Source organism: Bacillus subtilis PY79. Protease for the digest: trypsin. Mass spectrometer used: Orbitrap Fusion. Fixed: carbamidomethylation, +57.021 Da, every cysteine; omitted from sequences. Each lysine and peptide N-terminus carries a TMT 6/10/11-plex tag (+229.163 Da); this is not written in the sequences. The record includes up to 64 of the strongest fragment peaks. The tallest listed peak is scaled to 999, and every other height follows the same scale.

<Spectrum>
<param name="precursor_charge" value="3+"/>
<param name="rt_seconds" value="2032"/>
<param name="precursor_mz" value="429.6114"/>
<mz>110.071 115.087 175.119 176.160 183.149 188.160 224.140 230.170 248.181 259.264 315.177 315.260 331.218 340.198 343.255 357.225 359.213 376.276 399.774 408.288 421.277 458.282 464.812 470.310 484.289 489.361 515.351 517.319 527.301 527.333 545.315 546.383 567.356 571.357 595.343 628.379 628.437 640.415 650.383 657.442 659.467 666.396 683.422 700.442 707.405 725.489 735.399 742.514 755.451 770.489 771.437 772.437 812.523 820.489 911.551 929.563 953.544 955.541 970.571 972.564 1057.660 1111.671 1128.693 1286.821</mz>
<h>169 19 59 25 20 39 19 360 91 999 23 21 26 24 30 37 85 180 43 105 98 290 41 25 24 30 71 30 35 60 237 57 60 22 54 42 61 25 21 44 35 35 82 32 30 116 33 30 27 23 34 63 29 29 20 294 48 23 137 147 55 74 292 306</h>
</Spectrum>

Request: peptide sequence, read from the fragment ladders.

Precursor record: m/z 429.6114 | charge 3+ | neutral mass 1285.812 Da.

Stepping through the b ions from the N-terminus, beginning from a proton (1.007):
b1 359.213: +358.206 = E with the terminal +229.16
b2 458.282: +99.069 = V
b3 545.315: +87.033 = S
b5 755.451: +210.136 = perhaps L/I + P (order unknown)
b6 911.551: +156.100 = R
MH+ less water exceeds the last b ion by 357.26, corresponding to K(+229.16)

The steps fix EVS<210.136>RK, where a mass stands for residues that they leave open.

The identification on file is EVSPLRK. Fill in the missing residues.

210.136 = PL (calculated 210.137)
The whole peptide comes to 1285.812 Da, against 1285.812 measured.

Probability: 99%
Fragment ions:
230.170: intact tag
331.218: a1+
359.213: b1+
376.276: y1+
458.282: b2+
464.812: y6++
515.351: y2-NH3+
517.319: a3+
527.301: b3-H2O+
545.315: b3+
628.437: y3-NH3+
725.489: y4-NH3+
742.514: y4+
755.451: b5+
812.523: y5-NH3+
911.551: b6+
1286.821: precursor+